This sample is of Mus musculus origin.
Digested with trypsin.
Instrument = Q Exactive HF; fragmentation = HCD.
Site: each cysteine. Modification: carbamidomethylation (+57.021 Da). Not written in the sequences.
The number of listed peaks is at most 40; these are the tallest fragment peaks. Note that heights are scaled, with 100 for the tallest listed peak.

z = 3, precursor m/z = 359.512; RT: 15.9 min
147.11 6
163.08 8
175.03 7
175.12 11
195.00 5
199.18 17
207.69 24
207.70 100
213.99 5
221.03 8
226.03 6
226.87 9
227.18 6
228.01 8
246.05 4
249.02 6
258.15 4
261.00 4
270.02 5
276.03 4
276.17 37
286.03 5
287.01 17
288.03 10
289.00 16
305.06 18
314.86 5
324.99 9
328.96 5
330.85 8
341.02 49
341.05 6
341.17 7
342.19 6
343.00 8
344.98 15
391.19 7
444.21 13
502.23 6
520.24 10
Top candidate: KEDALEDTR, 0.99
Theoretical neutral mass: 1075.5146 Da; Share of listed intensity explained: 17%; Cleavages seen: 6 of 8; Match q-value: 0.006; Neutral mass: 1075.514 Da
Assignments:
mz,ion
276.17,y2
444.21,b4
175.12,y1
520.24,y4
391.19,y3
502.23,y4-H2O
258.15,b2